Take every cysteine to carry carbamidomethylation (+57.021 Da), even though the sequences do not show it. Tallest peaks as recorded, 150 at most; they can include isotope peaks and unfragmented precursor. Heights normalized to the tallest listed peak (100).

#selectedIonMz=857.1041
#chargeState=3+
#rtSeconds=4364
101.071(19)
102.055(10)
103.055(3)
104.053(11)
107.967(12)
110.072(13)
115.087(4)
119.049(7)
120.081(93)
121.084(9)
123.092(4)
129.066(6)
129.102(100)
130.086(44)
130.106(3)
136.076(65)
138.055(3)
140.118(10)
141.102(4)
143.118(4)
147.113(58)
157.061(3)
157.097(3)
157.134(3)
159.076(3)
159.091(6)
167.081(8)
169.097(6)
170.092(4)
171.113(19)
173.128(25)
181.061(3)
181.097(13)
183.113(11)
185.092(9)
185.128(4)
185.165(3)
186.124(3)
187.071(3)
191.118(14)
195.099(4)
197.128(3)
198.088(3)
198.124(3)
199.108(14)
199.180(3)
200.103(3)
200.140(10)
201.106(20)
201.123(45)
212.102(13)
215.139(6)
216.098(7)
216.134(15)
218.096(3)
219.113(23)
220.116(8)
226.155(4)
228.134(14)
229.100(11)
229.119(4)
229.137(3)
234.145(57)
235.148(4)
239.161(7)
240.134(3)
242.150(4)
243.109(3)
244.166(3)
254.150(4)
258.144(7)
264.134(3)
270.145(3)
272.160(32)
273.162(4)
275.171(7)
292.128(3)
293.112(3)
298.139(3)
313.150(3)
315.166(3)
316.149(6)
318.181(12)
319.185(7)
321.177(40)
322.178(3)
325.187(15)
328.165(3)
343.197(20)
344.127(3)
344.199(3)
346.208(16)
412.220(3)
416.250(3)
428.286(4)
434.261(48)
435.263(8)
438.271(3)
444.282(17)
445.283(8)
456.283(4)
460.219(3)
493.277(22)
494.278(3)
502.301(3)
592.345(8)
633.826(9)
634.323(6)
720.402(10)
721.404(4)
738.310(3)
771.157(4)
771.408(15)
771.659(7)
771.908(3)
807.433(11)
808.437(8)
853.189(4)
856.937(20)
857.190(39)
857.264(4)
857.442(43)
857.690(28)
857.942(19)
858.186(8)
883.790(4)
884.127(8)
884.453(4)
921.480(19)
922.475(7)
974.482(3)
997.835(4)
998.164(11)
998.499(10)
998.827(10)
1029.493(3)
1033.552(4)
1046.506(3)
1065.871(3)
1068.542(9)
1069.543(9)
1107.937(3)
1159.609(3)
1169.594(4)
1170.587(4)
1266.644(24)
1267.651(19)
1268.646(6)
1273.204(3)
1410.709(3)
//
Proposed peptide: SLAALSNGAFGGLGSPTFNSGAVFAQK
Match confidence: confident, 99%
Modified residues: none
Formula: C115H177N31O36
Calculated mass: 2568.2973 Da
Intensity explained: 45%
Protein's organism: Homo sapiens
Assignments: y(1) = 147.113, y(2) = 275.171, y(3) = 346.208, y(4) = 493.277, y(5) = 592.345, y(7) = 720.402, y(8) = 807.433, y(9) = 921.480, y(10) = 1068.542, y(11) = 1169.594, y(12) = 1266.644, y(12)++ = 633.826, y(14) = 1410.709, b(2) = 201.123, b(3) = 272.160, b(4) = 343.197, b(5) = 456.283, b(13) = 1159.609, y(1)-H2O = 129.102, y(1)-NH3 = 130.086, y(2)-NH3 = 258.144, b(2)-H2O = 183.113, b(3)-H2O = 254.150, b(4)-H2O = 325.187, b(5)-H2O = 438.271, b(12)-NH3 = 1029.493, a(2) = 173.128, a(3) = 244.166, a(5) = 428.286, internal-SGA-H2O = 198.088, internal-SGA = 216.098, internal-GGL = 228.134, internal-NGA = 243.109, internal-LSN = 315.166, internal-AVF = 318.181, internal-PTFN = 460.219, Q immonium = 101.071, F immonium = 120.081, F immonium isotope = 121.084, y(1)-H2O isotope = 130.106, internal-GGL isotope = 229.137, b(3) isotope = 273.162, b(4) isotope = 344.199, y(4) isotope = 494.278, y(12)++ isotope = 634.323, y(7) isotope = 721.404, y(8) isotope = 808.437, y(10) isotope = 1069.543, y(12) isotope = 1267.651, y(12) 2nd isotope = 1268.646

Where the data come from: Organism: Homo sapiens. Conditions of this sample: material: cells; method: Q Exactive LC-MS/MS. The fragments were produced by HCD.